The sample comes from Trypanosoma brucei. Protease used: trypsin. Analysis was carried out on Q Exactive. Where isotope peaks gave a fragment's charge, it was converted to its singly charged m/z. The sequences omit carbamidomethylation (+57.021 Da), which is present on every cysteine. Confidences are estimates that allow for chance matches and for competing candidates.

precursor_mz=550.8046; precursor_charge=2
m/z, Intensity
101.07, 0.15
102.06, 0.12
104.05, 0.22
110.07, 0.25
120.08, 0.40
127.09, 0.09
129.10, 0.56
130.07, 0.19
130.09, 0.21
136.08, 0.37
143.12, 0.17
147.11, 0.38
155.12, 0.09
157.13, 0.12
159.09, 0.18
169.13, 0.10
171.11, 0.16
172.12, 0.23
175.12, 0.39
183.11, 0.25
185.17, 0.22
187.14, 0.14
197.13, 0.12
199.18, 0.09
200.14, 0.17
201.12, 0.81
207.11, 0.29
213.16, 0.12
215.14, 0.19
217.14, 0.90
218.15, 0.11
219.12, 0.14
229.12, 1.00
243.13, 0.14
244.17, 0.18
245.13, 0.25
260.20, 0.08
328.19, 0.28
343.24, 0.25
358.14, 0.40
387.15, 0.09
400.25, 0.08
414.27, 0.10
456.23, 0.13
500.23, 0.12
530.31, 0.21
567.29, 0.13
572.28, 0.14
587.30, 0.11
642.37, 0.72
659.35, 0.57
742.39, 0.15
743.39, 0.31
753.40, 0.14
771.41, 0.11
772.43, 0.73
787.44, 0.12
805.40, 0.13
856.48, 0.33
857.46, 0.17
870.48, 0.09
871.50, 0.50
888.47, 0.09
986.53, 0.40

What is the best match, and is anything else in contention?
MIIEEQLPK, near certain, 98%

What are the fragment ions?
101.07: immonium Q
102.06: immonium E
104.05: immonium M
129.10: y1-18
130.09: y1-17
147.11: y1
217.14: a2
244.17: y2
245.13: b2
743.39: y6
856.48: y7
857.46: b7

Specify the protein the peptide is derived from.
C2H2-type domain-containing protein (Tb10.70.5020, Q38BY1), residues 284 to 292.

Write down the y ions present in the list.
y1, y2, y6 and y7.

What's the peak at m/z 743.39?
That's y6 at m/z 743.39, in other words the last 6 residues (EEQLPK), charge 1+.

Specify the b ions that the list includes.
b2 and b7.